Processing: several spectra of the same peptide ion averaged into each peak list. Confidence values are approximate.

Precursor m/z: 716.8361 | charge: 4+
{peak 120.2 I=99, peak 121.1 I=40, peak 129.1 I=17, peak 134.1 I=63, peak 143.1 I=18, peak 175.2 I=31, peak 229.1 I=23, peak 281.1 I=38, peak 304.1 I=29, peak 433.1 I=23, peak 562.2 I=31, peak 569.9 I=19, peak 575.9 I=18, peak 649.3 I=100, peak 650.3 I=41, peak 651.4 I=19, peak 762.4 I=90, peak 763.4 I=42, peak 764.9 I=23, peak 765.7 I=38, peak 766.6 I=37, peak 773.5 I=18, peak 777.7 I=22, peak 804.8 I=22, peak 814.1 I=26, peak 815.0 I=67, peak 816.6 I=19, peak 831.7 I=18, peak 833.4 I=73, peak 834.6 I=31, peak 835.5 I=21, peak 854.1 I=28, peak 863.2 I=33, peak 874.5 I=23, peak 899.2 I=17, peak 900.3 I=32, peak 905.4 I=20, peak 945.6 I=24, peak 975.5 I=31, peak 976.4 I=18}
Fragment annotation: 120.2 Imm-F; 143.1 b2++; 175.2 y1+; 304.1 y2+; 433.1 y3+; 562.2 y4+; 649.3 y5+; 650.3 y5+ iso1; 762.4 y6+; 763.4 y6+ iso1; 777.7 b14++; 833.4 y7+; 834.6 y7+ iso1; 863.2 b16-H2O++; 945.6 b17++; 975.5 y9+; 976.4 y9+ iso1
Best hit: KRS[Phospho]APTT[Phospho]PIKDGAASTFAAALSEEER (prob. 35%); or KRSAPT[Phospho]T[Phospho]PIKDGAASTFAAALSEEER (prob. 15%); or KRSAPTT[Phospho]PIKDGAAS[Phospho]TFAAALSEEER (prob. 10%); or KRS[Phospho]APT[Phospho]TPIKDGAASTFAAALSEEER (prob. 10%)
The site of the modification is ambiguous.

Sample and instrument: Sample source (organism): Zea mays. The fragments were produced by HCD. The fragment scans are low resolution (about ±0.5 m/z).